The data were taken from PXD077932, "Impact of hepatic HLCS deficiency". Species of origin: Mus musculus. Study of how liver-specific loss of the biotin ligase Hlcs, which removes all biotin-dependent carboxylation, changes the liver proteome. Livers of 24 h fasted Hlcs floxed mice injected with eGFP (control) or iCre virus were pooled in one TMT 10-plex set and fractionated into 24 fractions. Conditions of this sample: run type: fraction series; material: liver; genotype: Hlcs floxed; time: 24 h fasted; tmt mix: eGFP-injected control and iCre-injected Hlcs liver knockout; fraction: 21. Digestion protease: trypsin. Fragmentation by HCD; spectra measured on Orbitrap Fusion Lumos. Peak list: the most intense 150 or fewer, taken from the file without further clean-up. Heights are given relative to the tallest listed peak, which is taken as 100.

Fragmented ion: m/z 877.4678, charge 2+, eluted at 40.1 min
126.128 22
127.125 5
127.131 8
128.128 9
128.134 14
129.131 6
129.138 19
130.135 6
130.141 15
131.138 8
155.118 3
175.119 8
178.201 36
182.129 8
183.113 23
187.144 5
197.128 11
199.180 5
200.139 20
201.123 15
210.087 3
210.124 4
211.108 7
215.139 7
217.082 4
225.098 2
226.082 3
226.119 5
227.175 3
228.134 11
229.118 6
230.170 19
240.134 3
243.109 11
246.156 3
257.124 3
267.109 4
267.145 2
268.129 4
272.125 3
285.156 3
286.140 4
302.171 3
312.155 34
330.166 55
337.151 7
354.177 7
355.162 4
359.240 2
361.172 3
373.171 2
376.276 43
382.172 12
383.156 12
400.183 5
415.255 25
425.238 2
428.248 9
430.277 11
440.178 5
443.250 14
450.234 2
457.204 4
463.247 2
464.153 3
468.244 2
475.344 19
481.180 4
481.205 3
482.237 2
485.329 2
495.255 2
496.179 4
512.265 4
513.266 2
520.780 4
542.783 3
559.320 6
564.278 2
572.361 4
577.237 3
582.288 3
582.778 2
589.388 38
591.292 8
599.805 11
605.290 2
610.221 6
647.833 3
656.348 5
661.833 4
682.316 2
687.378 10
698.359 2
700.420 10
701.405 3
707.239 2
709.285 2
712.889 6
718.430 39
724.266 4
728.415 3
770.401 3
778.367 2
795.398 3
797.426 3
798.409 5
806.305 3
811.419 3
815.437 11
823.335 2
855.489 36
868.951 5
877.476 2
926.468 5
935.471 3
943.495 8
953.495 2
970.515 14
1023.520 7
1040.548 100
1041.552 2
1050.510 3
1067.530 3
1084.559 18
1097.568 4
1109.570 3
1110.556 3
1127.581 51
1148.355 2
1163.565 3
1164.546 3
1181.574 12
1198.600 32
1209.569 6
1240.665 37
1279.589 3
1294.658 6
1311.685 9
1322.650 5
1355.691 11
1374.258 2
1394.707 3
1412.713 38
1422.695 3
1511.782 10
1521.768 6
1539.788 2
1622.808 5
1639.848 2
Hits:
- LTDIINNDHENVK[TMT6plex]: confident, 99%
Mods: a TMT 6/10/11-plex tag on K13; Theoretical neutral mass: 1752.9209 Da; Share of listed intensity explained: 51%; Bond coverage: 11 of 12; Source protein: Glycerol-3-phosphate dehydrogenase 1-like protein (Gpd1l, Q3ULJ0); Species: Mus musculus; Observed mass: 1752.921 Da
Fragment ions: b3 (330.166), y1 (376.276), y4 (718.430), y3 (589.388), y5 (855.489), b3-H2O (312.155), y8 (1198.600), a4 (415.255), tag reporter (126.128), int. IN-CO (200.139), intact tag (230.170), y2 (475.344), tag reporter (129.138), y7 (1084.559), int. DI-CO (201.123), tag reporter (130.141), tag reporter (128.134), b4 (443.250), y6 (970.515), y8-NH3 (1181.574), b2-H2O (197.128), int. IN (228.134), y8++ (599.805), y4-H2O (700.420), tag reporter (128.128), y9 (1311.685), tag reporter (131.138), tag reporter (127.131), y8-NH3++ (591.292), b2 (215.139), tag reporter (129.131), y10++ (712.889), int. DI (229.118), tag reporter (130.135), y9-NH3 (1294.658), y9++ (656.348), prec-NH3++ (868.951), int. II-CO (199.180), a2 (187.144), tag reporter (127.125), y3-NH3 (572.361), int. TD (217.082), int. INND (457.204), int. NDHE (496.179), int. NNDH (481.180), int. HE (267.109), int. II (227.175), y7-NH3 (1067.530), y9-NH3++ (647.833), b11 (1279.589), a3 (302.171), y7++ (542.783), y4-NH3 (701.405), y11++ (770.401), y11 (1539.788), b4-H2O (425.238), y6-NH3 (953.495)